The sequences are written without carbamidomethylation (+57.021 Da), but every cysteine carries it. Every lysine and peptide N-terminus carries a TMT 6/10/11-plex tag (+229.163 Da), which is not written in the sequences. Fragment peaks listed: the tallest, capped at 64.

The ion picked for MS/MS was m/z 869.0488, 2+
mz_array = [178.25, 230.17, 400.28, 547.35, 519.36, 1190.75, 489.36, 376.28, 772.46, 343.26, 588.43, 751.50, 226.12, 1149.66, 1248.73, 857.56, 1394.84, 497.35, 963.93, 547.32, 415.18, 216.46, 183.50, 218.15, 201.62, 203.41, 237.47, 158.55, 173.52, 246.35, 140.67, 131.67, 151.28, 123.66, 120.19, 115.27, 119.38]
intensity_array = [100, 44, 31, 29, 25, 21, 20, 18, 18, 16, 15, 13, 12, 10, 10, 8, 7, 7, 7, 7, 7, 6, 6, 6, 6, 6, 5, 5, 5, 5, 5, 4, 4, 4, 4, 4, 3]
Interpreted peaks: y1+ +K 376.28; y2+ +I 489.36; y3+ +V 588.43; y4+ +Y 751.50; y8+ 1190.75; y10+ +GF 1394.84; b1+ +L 343.26; b2+ +G 400.28; b3+ +F 547.35; b5+ +PQ 772.46; b8+ +LTY 1149.66; b9+ +V 1248.73; a3+ 519.36; internal-PQ 226.12; cleaved tag 230.17
Proposed sequence: LGFPQLTYVIK [almost certain]
Monoisotopic mass: 1736.0642 Da
Precursor mass error: +10.8 ppm
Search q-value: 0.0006
From protein: Electron transfer flavoprotein small subunit (Dhaf_2776, B8FX81)
Residues: 139-149
Protein's organism: Desulfitobacterium hafniense
Precursor neutral mass: 1736.083 Da

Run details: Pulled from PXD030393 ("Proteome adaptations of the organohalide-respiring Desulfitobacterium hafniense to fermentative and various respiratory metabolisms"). The specimen is from Desulfitobacterium hafniense DCB-2. Recorded for this sample: strain: DCB-2; material: cells; extract: OFF-Gel peptide fraction; fraction: 12. Protease used: trypsin. The instrument in this experiment was Orbitrap Fusion Lumos; ions were fragmented by HCD.